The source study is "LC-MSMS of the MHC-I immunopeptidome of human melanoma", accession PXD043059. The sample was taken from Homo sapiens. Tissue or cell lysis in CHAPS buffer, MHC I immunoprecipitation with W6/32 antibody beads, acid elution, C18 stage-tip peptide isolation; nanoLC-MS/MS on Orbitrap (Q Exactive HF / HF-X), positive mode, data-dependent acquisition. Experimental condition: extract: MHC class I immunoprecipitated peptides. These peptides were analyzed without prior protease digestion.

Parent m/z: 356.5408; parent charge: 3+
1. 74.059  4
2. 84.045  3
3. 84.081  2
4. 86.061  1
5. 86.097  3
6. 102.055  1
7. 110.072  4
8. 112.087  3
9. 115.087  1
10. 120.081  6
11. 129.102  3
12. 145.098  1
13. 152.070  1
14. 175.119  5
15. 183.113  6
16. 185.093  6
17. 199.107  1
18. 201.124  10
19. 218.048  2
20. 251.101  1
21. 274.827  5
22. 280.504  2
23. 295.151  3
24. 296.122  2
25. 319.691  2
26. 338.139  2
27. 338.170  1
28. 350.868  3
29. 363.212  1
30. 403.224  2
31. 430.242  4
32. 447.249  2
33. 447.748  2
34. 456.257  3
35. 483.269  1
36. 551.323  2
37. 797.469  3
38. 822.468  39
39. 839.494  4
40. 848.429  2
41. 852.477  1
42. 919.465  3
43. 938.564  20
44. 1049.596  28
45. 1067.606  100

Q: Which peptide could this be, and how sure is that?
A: EVPRRPASR
How sure: 95%

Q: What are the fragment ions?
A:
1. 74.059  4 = ?
2. 84.045  3 = imm. E-18
3. 84.081  2 = ?
4. 86.061  1 = ?
5. 86.097  3 = ?
6. 102.055  1 = a(1)
7. 110.072  4 = ?
8. 112.087  3 = imm. R-17
9. 115.087  1 = ?
10. 120.081  6 = ?
11. 129.102  3 = ?
12. 145.098  1 = ?
13. 152.070  1 = ?
14. 175.119  5 = y(1)
15. 183.113  6 = ?
16. 185.093  6 = ?
17. 199.107  1 = ?
18. 201.124  10 = a(2)
19. 218.048  2 = ?
20. 251.101  1 = ?
21. 274.827  5 = ?
22. 280.504  2 = y(7)(3+)
23. 295.151  3 = ?
24. 296.122  2 = ?
25. 319.691  2 = b(5)(2+)
26. 338.139  2 = ?
27. 338.170  1 = ?
28. 350.868  3 = precursor-17(3+)
29. 363.212  1 = y(6)-17(2+)
30. 403.224  2 = ?
31. 430.242  4 = y(4)
32. 447.249  2 = b(8)(2+)
33. 447.748  2 = ?
34. 456.257  3 = ?
35. 483.269  1 = ?
36. 551.323  2 = ?
37. 797.469  3 = ?
38. 822.468  39 = y(7)-17
39. 839.494  4 = y(7)
40. 848.429  2 = ?
41. 852.477  1 = ?
42. 919.465  3 = ?
43. 938.564  20 = y(8)
44. 1049.596  28 = ?
45. 1067.606  100 = precursor